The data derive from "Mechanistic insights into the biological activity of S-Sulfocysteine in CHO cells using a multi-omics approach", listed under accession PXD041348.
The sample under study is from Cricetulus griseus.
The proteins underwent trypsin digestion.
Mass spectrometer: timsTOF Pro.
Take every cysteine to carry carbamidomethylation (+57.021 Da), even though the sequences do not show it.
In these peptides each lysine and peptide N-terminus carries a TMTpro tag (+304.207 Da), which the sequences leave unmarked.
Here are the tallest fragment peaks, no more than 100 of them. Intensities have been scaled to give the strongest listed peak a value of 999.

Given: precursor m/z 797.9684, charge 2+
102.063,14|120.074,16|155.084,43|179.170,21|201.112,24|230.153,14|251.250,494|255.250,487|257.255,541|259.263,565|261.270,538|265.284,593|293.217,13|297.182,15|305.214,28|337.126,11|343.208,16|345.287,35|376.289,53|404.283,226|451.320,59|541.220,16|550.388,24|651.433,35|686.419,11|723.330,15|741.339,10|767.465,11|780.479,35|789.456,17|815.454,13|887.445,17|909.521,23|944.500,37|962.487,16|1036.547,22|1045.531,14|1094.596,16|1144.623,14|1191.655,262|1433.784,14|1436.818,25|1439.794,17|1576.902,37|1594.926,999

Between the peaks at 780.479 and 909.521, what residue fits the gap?
Measured gap 129.042 versus residue mass 129.043: a match to glutamate (E).

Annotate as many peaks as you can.
451.32 [y1], 550.39 [y2], 651.43 [y3], 780.48 [y4], 909.52 [y5], 1094.60 [y7], 1191.66 [y8], 404.28 [b1], 686.42 [b4], 815.45 [b5], 944.50 [b6], 1144.62 [b8], 376.29 [a1], 789.46 [precursor-NH3++], 1594.93 [precursor], 305.21 [whole tag]

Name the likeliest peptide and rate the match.
VPGQEETVK - 99%

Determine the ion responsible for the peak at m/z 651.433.
m/z 651.433 is identified as y3, representing the last 3 residues (TVK), charge 1+.

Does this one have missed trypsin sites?
No, none.

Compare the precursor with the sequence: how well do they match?
The error is 0.0 ppm, given a calculated m/z of 797.9684.